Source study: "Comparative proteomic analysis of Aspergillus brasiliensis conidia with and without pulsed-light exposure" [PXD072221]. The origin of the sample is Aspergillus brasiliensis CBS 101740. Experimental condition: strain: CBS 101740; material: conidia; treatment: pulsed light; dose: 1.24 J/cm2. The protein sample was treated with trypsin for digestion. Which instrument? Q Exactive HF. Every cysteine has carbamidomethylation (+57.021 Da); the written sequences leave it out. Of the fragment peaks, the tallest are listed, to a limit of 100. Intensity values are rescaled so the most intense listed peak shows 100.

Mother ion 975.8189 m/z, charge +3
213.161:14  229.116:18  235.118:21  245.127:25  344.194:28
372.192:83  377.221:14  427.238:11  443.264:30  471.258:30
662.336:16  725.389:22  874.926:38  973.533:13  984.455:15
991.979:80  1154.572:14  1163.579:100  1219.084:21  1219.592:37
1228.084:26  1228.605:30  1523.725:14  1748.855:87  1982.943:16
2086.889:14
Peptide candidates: {"(pyro)-QFLVEPFVPHPQETEYYINIHSVR": "90%"}
Modifications: cyclisation to pyroglutamate on the N-terminus; Formula: C138H197N33O38; Error: -5.1 ppm; Matched intensity: 85%; Bond coverage: 7 of 23; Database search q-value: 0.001; Protein: ATP citrate synthase (ASPBRDRAFT_113999, A0A1L9V0K1); Location: 123-146; Neutral mass: 2924.435 Da; Stretches of unproven order: Q1-L3, P6-V8, P9-H10, P11-Q12, E13-I18, N19-R24
Peaks accounted for: 725.389 y(6) | 1523.725 y(12) | 1748.855 y(14) | 874.926 y(14)^2 | 1982.943 y(16) | 991.979 y(16)^2 | 1163.579 y(19)^2 | 1228.084 y(20)^2 | 372.192 b(3) | 471.258 b(4) | 1154.572 y(19)-18^2 | 1219.084 y(20)-18^2 | 1219.592 y(20)-17^2 | 344.194 a(3) | 443.264 a(4) | 229.116 int VE | 235.118 int PH | 245.127 int PF